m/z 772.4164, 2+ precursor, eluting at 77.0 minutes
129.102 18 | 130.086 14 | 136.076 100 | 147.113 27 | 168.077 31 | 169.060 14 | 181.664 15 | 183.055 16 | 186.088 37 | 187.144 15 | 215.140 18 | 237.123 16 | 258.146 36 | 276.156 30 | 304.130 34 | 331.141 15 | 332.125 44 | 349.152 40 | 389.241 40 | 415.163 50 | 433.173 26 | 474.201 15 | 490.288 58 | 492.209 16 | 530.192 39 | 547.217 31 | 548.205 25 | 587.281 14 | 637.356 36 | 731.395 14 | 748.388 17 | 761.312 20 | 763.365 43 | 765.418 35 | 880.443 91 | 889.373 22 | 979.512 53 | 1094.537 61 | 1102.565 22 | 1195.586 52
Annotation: 129.102 (y1-H2O); 130.086 (y1-NH3); 147.113 (y1); 187.144 (a2); 215.140 (b2); 731.395 (y7); 1102.565 (y10)
Plausible peptides:
- ITGAVEEISISAEPK	0.90
PTMs: none; Formula: C67H114N16O25; Calculated monoisotopic mass: 1542.8141 Da; Share of listed intensity explained: 10%; Organism: Mycobacterium tuberculosis
Another precursor seems to contribute: QGYTDVDQFTLEK [z=2] - 186.088 (b2); 276.156 (y2); 349.152 (b3); 389.241 (y3); 490.288 (y4); 637.356 (y5); 765.418 (y6); 880.443 (y7); 979.512 (y8); 1094.537 (y9); 1195.586 (y10)

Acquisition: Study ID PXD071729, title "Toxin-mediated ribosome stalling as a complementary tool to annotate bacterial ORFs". Species: Mycobacterium tuberculosis H37Rv. Protease used: trypsin. The instrument in this experiment was Orbitrap Eclipse.